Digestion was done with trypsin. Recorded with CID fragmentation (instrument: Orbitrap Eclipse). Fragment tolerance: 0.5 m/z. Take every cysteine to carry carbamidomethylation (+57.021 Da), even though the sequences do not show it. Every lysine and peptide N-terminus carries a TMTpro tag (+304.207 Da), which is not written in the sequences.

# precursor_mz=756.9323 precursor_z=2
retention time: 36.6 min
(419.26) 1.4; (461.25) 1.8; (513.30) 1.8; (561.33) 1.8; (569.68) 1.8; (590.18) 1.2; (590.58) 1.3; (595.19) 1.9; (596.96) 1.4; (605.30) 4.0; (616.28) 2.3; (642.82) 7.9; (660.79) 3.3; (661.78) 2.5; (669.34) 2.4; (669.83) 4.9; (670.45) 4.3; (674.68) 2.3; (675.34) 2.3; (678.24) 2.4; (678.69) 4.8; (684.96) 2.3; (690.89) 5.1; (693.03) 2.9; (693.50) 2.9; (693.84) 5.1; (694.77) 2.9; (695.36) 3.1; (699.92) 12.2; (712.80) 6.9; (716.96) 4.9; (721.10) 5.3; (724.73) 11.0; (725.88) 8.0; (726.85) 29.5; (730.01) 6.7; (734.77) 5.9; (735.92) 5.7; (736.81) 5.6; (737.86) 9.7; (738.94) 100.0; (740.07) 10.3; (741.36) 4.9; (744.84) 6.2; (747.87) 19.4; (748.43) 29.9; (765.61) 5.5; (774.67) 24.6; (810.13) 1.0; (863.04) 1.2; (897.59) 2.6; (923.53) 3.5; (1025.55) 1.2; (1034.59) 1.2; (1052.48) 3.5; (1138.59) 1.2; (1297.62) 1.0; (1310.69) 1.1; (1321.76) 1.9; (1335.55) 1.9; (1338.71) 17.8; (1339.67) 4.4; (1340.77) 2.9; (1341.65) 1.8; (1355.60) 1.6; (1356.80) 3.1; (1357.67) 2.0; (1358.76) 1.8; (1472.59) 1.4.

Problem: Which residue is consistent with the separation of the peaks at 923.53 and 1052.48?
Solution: With a residue mass of 129.04, glutamate (E) matches the gap of 128.95.

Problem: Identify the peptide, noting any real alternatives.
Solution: REIGHGALAER
Reliability: 0.99
Other possibilities: nothing close

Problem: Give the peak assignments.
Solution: 616.28 y(6), 675.34 a(3), 747.87 p-18^2, 897.59 b(5), 923.53 y(9), 1052.48 y(10), 1338.71 b(10), 1339.67 b(10) isotope

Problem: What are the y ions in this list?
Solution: y6, y9 and y10.

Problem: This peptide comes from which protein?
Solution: Polyribonucleotide nucleotidyltransferase (pnp, A0ABY3WHJ1), residues 423 to 433.

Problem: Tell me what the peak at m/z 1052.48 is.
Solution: The ion y(10) gives the peak at m/z 1052.48; it corresponds to the last 10 residues (EIGHGALAER), charge 1+.